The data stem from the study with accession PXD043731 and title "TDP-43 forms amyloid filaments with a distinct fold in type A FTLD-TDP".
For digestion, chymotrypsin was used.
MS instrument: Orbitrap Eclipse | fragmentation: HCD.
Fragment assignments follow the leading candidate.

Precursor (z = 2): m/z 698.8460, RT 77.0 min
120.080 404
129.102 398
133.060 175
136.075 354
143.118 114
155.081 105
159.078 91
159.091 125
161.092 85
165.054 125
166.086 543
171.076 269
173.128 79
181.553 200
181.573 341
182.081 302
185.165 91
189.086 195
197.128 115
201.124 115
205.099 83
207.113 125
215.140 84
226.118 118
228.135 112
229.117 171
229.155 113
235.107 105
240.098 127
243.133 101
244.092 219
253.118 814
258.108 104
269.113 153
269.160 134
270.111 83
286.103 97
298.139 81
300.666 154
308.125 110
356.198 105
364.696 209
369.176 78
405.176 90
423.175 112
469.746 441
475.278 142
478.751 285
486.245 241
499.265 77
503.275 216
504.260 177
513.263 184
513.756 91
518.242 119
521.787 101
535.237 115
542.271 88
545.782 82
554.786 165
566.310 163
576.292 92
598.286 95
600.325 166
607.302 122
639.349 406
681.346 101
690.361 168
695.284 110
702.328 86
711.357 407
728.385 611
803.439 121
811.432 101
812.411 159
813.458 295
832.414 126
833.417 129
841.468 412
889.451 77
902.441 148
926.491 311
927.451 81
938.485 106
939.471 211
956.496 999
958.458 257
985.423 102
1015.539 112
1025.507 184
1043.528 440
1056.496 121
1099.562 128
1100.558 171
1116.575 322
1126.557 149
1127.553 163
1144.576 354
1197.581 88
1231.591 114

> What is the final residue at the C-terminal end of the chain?
Phenylalanine (F).

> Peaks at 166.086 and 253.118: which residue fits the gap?
A difference of 87.032 is observed; it matches serine (S), residue mass 87.032.

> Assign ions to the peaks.
y_1+: 166.086
y_2+: 253.118
y_10+: 1197.581
b_4+: 503.275
b_5+: 600.325
b_6+: 728.385
b_6++: 364.696
b_7+: 841.468
b_8+: 956.496
b_8++: 478.751
b_9+: 1043.528
b_10+: 1144.576
y_2-H2O+: 235.107
b_4-NH3+: 486.245
b_6-NH3+: 711.357
b_8-H2O+: 938.485
b_8-NH3+: 939.471
b_8-H2O++: 469.746
b_9-H2O+: 1025.507
b_9-H2O++: 513.263
b_9-NH3++: 513.756
b_10-H2O+: 1126.557
b_10-NH3+: 1127.553
b_11-H2O++: 607.302
a_4+: 475.278
a_9+: 1015.539
a_10+: 1116.575
internal-ST-CO: 161.092
internal-ST-H2O: 171.076
internal-ST: 189.086
internal-LD-CO: 201.124
internal-PQ: 226.118
internal-LD: 229.117
Imm-F: 120.080

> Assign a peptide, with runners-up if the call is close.
QARFPQLDSTSF, 99%